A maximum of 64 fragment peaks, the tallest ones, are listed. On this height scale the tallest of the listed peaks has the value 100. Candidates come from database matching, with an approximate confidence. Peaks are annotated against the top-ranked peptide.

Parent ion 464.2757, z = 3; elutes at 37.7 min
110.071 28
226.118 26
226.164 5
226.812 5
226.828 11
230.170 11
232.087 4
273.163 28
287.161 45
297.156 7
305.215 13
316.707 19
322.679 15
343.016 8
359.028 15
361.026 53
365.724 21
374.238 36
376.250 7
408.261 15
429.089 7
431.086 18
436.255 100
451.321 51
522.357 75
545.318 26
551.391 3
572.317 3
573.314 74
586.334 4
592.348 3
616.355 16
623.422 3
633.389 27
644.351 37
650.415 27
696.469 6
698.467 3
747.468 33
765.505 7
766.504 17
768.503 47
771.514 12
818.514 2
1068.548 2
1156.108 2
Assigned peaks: 451.321 is y1, 226.164 is y1++, 522.357 is y2, 650.415 is y3, 747.468 is y4, 374.238 is y4++, 436.255 is b1, 573.314 is b2, 287.161 is b2++, 644.351 is b3, 322.679 is b3++, 633.389 is y3-NH3, 365.724 is y4-NH3++, 408.261 is a1, 545.318 is a2, 616.355 is a3, 226.118 is int. PQ, 297.156 is int. APQ, 110.071 is immonium H, 305.215 is cleaved tag
Match: (+304.21)-MHAPQAK(+304.21)
Assignment confidence: near certain, 99%
PTMs: a TMTpro tag on the N-terminus and a TMTpro tag on K7; Monoisotopic mass: 1389.8048 Da; Intensity explained: 69%; Neutral mass: 1389.805 Da; Residues the ladder does not order: none

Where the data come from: The enzyme used for digestion was trypsin. The instrument was Orbitrap Fusion Lumos.